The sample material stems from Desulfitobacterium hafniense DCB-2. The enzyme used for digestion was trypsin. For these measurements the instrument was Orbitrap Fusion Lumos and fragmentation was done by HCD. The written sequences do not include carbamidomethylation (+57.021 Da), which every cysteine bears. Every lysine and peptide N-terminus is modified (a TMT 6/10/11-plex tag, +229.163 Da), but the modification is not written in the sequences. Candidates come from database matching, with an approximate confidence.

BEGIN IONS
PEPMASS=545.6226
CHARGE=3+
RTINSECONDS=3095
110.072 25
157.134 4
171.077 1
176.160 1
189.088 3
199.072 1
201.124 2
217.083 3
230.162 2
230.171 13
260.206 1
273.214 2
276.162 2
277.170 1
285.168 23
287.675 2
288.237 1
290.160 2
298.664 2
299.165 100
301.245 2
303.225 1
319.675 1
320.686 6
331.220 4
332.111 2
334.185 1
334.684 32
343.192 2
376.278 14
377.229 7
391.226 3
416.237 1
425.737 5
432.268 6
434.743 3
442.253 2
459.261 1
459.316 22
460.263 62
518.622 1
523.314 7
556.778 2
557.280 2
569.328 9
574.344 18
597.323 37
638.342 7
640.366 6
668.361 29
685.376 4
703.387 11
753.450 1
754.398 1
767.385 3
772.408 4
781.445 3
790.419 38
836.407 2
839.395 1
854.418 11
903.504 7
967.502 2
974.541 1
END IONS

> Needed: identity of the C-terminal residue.
Lysine, written K.

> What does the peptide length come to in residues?
The peptide has 10 residues.

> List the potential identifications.
TEHAISEDM(ox)K (confidence 99%)

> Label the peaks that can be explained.
y1: 376.278
y2: 523.314
y3: 638.342
y3^2: 319.675
y4: 767.385
y5: 854.418
y6: 967.502
b1: 331.220
b2: 460.263
b3: 597.323
b3^2: 299.165
b4: 668.361
b4^2: 334.684
b5: 781.445
b5^2: 391.226
b6^2: 434.743
b8^2: 556.778
y2-CH4SO: 459.316
y3-CH4SO: 574.344
y3-CH4SO^2: 287.675
y4-CH4SO: 703.387
y5-CH4SO: 790.419
y5-H2O: 836.407
y6-CH4SO: 903.504
y7-CH4SO: 974.541
b2-H2O: 442.253
b3-H2O^2: 290.160
b6-H2O^2: 425.737
a1: 303.225
a2: 432.268
a3: 569.328
a4: 640.366
a5: 753.450
internal SE-CO: 189.088
internal SE-H2O: 199.072
internal IS: 201.124
internal SE: 217.083
internal SED: 332.111
H immonium: 110.072
intact tag: 230.171
b8^2+i: 557.280

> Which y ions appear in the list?
y1, y2, y3, y4, y5 and y6.

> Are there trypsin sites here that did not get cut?
No.